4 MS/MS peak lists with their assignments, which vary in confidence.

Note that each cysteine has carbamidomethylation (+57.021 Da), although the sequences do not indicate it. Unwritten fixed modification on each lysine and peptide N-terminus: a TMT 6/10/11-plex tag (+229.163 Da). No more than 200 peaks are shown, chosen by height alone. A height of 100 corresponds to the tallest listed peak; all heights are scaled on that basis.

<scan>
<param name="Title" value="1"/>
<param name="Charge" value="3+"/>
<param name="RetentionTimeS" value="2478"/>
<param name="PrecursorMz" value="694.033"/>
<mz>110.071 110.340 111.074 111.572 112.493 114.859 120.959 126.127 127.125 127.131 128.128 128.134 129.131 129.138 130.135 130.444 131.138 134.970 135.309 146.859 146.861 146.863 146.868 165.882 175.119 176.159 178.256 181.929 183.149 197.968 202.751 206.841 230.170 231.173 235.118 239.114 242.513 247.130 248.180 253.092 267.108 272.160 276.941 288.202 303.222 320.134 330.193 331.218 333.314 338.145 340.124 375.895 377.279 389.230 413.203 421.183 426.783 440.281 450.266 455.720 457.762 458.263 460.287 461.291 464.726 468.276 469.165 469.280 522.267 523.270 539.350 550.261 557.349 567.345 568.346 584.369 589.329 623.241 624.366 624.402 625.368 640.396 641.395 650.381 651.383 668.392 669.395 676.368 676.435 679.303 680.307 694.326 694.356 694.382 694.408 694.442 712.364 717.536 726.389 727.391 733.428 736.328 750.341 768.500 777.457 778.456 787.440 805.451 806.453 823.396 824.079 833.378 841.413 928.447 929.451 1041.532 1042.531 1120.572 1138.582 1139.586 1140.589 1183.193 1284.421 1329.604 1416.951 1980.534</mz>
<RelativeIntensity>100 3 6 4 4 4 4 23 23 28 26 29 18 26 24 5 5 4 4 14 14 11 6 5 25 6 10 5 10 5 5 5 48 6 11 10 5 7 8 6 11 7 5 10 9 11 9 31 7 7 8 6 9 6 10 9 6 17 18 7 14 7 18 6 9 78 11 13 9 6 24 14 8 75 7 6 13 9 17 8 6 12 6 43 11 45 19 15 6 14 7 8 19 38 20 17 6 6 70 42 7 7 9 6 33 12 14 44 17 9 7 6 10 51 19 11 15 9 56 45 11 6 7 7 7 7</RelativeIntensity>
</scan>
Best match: THVTHHPISDHEATLR [weak, 50%] or THVTHHPLSDHEATLR [weak, 50%]
I/L variants: identical fragment masses.
Fragment matches under the best match:
immonium H 110.071
immonium H+i 111.074
reporter ion 126.127
reporter ion 127.125
reporter ion 127.131
reporter ion 128.128
reporter ion 128.134
reporter ion 129.131
reporter ion 129.138
reporter ion 130.135
reporter ion 131.138
y1 175.119
intact tag 230.170
intact tag+i 231.173
internal-HP 235.118
internal-TH 239.114
internal-DH 253.092
internal-HE 267.108
y2 288.202
a1 303.222
internal-HEA-H2O 320.134
b1 331.218
internal-HEA 338.145
internal-SDH 340.124
internal-PISD 413.203
a2 440.281
b2-H2O 450.266
y8-H2O(2+) 455.720
y4 460.287
y4+i 461.291
y8(2+) 464.726
b2 468.276
internal-SDHE 469.165
b2+i 469.280
a3 539.350
internal-PISDH 550.261
b3 567.345
b3+i 568.346
y5 589.329
a4 640.396
a4+i 641.395
b4-H2O 650.381
b4-H2O+i 651.383
b4 668.392
b4+i 669.395
internal-PISDHE 679.303
internal-PISDHE+i 680.307
y6 726.389
y6+i 727.391
a5 777.457
a5+i 778.456
b5-H2O 787.440
b5 805.451
b5+i 806.453
y7-H2O 823.396
y7 841.413
y8 928.447
y8+i 929.451
y9 1041.532
y10-H2O 1120.572
y10 1138.582
y10+i 1139.586
y10+2i 1140.589

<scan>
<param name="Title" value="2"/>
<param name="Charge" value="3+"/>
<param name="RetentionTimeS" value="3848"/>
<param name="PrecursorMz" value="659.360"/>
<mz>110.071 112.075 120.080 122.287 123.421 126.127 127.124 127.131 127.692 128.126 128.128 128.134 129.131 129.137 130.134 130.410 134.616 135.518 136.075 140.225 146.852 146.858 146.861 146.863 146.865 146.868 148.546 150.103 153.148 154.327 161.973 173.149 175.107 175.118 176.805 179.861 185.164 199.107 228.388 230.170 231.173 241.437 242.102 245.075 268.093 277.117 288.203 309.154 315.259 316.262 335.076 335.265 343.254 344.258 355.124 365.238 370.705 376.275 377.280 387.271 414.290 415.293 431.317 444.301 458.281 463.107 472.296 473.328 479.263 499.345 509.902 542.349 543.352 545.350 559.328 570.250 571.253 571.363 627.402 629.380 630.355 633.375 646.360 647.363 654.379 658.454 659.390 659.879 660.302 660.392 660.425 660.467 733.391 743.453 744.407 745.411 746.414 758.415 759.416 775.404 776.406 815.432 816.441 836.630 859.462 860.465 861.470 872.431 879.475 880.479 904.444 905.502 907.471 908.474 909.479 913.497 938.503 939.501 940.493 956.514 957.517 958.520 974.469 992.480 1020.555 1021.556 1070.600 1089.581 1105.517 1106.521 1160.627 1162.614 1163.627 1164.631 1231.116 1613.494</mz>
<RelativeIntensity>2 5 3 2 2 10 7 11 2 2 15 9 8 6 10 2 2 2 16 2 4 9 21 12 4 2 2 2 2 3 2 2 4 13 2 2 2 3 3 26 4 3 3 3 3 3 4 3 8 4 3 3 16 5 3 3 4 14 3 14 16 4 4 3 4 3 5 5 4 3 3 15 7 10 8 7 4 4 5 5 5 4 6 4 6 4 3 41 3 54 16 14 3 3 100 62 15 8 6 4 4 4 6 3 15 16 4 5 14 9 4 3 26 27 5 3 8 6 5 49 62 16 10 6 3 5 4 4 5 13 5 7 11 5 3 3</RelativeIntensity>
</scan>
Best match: IAQSDYIPTQQDVLR [very strong, 99%]
Elemental formula: C84[13C]4H143N22[15N]O28
Fragment matches:
reporter ion 126.127
reporter ion 127.124
reporter ion 127.131
reporter ion 128.126
reporter ion 128.128
reporter ion 128.134
reporter ion 129.131
reporter ion 129.137
reporter ion 130.134
immonium Y 136.075
y1 175.118
intact tag 230.170
intact tag+i 231.173
y2 288.203
a1 315.259
a1+i 316.262
b1 343.254
b1+i 344.258
y6-H2O(2+) 370.705
y3 387.271
b2 414.290
b2+i 415.293
b3 542.349
b3+i 543.352
internal-PTQQD 570.250
internal-PTQQD+i 571.253
b4 629.380
y5 630.355
b5 744.407
b5+i 745.411
b5+2i 746.414
y6 758.415
y6+i 759.416
y7 859.462
y7+i 860.465
y7+2i 861.470
a6 879.475
a6+i 880.479
b6 907.471
b6+i 908.474
b6+2i 909.479
y8-H2O 938.503
y8-H2O+i 939.501
y8-H2O+2i 940.493
y8 956.514
b7 1020.555

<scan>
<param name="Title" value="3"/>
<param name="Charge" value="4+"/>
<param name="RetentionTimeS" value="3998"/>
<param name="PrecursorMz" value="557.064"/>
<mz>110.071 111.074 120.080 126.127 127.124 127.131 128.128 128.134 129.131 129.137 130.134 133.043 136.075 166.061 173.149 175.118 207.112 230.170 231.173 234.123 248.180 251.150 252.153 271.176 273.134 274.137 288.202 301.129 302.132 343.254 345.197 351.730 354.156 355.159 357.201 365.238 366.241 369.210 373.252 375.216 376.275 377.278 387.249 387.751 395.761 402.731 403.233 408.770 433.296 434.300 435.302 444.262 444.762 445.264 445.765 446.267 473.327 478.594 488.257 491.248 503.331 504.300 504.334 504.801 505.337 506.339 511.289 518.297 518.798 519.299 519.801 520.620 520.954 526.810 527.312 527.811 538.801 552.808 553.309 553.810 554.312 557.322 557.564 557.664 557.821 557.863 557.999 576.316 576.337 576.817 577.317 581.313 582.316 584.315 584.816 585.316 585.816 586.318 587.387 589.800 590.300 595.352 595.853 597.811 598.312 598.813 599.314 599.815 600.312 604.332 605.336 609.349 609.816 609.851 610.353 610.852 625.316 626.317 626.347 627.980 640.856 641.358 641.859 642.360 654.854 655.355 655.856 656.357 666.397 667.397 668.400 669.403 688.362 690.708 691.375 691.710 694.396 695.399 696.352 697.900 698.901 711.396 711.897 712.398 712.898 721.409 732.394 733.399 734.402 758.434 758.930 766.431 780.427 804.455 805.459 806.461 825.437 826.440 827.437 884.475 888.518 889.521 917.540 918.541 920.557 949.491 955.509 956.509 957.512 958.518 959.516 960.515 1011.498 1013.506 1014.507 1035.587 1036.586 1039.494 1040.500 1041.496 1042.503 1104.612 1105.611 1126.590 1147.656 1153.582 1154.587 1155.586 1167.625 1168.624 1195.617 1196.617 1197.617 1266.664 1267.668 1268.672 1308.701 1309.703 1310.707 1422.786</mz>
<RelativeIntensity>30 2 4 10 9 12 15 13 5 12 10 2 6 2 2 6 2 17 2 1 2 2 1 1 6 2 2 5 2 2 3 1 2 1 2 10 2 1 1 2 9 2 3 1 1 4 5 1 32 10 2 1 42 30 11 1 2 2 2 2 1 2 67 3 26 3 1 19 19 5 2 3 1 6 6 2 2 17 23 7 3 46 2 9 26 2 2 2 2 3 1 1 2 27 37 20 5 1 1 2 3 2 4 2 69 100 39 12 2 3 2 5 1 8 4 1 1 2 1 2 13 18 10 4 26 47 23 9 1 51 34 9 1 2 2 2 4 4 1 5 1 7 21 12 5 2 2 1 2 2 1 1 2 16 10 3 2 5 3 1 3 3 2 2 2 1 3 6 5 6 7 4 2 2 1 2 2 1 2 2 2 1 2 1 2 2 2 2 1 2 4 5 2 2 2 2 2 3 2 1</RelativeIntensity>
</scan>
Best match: DKADFCIIHYAGK [very strong, 99%]
Elemental formula: C93[13C]12H164N21[15N]3O26S
Fragment matches:
immonium H 110.071
immonium H+i 111.074
immonium F 120.080
reporter ion 126.127
reporter ion 127.124
reporter ion 127.131
reporter ion 128.128
reporter ion 128.134
reporter ion 129.131
reporter ion 129.137
reporter ion 130.134
immonium C(cam) 133.043
immonium Y 136.075
intact tag 230.170
intact tag+i 231.173
internal-IH 251.150
internal-HY-CO 273.134
internal-HY-CO+i 274.137
internal-HY 301.129
internal-HY+i 302.132
b1 345.197
b2(2+) 351.730
y1 376.275
y1+i 377.278
b3(2+) 387.249
b3(2+)+i 387.751
y5(2+) 402.731
y2 433.296
y2+i 434.300
y2+2i 435.302
b4(2+) 444.762
b4(2+)+i 445.264
b4(2+)+2i 445.765
b4(2+)+3i 446.267
y3 504.334
y3+i 505.337
y3+2i 506.339
b5(2+) 518.297
b5(2+)+i 518.798
b5(2+)+2i 519.299
b5(2+)+3i 519.801
parent-NH3(4+) 552.808
b6-NH3(2+) 589.800
b6(2+) 598.312
b6(2+)+i 598.813
b6(2+)+2i 599.314
b6(2+)+3i 599.815
b7(2+) 654.854
y4 667.397
y4+i 668.400
y4+2i 669.403
b8(2+) 711.396
y5 804.455
y5+i 805.459
y5+2i 806.461
b4 888.518
b4+i 889.521
y6 917.540
b5 1035.587
b5+i 1036.586
a6 1167.625
a6+i 1168.624
b6 1195.617
b6+i 1196.617
b6+2i 1197.617
b7 1308.701
b7+i 1309.703
b7+2i 1310.707

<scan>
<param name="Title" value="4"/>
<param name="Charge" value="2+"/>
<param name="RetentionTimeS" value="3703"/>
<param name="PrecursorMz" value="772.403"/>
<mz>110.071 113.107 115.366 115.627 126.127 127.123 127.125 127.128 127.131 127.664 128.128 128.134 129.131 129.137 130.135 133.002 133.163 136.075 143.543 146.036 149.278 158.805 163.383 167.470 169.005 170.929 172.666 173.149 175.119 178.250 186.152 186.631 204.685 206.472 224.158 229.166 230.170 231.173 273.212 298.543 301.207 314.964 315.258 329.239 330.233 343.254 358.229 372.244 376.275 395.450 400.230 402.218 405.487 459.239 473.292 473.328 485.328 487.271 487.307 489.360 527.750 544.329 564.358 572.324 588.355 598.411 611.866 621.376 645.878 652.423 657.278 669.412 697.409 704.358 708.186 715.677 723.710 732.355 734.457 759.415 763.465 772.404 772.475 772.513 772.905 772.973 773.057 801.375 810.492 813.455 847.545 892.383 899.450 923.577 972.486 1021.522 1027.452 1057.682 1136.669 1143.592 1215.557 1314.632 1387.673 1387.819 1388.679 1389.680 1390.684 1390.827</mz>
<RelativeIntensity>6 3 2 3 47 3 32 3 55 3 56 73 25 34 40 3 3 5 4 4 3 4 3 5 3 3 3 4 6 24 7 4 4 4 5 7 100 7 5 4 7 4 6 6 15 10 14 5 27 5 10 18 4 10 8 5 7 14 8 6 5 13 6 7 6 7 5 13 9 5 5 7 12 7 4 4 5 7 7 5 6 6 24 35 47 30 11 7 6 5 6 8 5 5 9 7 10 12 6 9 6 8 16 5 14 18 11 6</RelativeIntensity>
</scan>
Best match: GDGLCCYLK [strong, 90%]
Elemental formula: C61[13C]8H112N14[15N]2O19S2
Fragment matches:
reporter ion 126.127
reporter ion 127.123
reporter ion 127.125
reporter ion 127.128
reporter ion 127.131
reporter ion 128.128
reporter ion 128.134
reporter ion 129.131
reporter ion 129.137
reporter ion 130.135
immonium Y 136.075
intact tag 230.170
intact tag+i 231.173
y1 376.275
b2 402.218
b3 459.239
y2 489.360
a4 544.329
b4 572.324
y3 652.423
a5 704.358
b5 732.355
parent(2+) 772.404
b6 892.383
y5 972.486

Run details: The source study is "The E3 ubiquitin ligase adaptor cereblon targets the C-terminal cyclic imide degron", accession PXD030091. Organisms in this study: Homo sapiens and Bos taurus. The study maps C-terminal cyclic imide post-translational modifications in proteins and tests whether the E3 ligase adaptor cereblon recognises them as degrons. Proteomes of tissues (red blood cells, bovine lens) and human cell lines were profiled by TMT-labelled quantitative proteomics to see how cereblon regulates these modifications globally. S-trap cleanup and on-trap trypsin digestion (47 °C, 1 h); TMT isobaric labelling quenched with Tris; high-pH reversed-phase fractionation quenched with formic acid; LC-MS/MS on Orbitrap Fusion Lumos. Experimental condition: strain: MM.1S; material: cells. Protease: trypsin. Recorded with HCD fragmentation (instrument: Orbitrap Fusion Lumos).